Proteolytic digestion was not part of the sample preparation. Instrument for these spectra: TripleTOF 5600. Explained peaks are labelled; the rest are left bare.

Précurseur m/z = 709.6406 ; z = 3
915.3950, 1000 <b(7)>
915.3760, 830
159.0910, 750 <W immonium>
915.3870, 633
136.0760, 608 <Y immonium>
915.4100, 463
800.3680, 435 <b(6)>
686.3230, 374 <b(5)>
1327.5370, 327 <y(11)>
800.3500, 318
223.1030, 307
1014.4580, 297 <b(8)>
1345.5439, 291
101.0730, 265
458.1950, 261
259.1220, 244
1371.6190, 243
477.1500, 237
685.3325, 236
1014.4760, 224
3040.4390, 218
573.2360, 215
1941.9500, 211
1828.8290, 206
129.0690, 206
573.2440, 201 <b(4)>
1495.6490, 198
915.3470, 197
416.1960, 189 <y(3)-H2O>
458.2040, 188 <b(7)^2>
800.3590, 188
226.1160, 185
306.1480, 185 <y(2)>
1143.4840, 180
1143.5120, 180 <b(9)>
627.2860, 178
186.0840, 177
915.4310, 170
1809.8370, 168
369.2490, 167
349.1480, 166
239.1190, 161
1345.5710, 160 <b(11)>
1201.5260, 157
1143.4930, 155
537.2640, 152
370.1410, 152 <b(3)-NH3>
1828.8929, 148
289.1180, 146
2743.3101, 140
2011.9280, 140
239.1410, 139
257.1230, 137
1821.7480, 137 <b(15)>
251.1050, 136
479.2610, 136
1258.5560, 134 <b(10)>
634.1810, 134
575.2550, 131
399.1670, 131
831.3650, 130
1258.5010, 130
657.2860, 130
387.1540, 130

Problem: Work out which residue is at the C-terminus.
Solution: Threonine (T)

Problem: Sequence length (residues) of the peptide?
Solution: The peptide has 17 residues.

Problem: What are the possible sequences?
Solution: DDRWINDVEDSYGQQWT (confident, 99%)

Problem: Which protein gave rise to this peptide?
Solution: Sodium/potassium-transporting ATPase subunit alpha-1 (ATP1A1, P05023), residues 891 to 907.